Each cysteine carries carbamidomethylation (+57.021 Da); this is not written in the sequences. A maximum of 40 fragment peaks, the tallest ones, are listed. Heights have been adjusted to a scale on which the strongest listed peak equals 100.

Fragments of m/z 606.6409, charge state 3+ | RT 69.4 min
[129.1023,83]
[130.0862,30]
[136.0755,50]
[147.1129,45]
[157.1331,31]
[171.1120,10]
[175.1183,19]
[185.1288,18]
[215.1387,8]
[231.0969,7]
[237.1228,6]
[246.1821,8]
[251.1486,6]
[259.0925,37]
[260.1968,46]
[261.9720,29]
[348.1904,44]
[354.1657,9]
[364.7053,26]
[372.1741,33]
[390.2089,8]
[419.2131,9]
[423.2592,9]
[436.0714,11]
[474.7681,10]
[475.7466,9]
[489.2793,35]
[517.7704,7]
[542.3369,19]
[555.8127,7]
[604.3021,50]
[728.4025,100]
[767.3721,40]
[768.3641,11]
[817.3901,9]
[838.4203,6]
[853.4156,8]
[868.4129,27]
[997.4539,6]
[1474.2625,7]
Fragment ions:
y1	175.1183
y3	390.2089
y4	489.2793
y5	604.3021
y6	767.3721
y7	868.4129
y13^2+	817.3901
b2	185.1288
b7^2+	419.2131
b8^2+	475.7466
b9-17^2+	517.7704
a2	157.1331
internal EEL-18	354.1657
internal EEL	372.1741
imm. Y	136.0755
Candidates:
1) LAKEHEELTYDVQSR, probability 99%
Monoisotopic mass: 1816.8955 Da; Bond coverage: 8 of 14; Measured neutral mass: 1816.901 Da

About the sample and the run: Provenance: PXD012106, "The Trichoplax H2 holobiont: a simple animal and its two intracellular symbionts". The sample material stems from Trichoplax sp. H2. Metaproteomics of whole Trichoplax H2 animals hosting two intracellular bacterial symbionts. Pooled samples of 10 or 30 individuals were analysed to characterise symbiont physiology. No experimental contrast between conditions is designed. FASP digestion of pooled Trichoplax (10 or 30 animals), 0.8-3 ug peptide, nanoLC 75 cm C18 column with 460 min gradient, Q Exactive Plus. Experimental condition: material: whole animals. Digestion: trypsin. How were the ions fragmented? By HCD.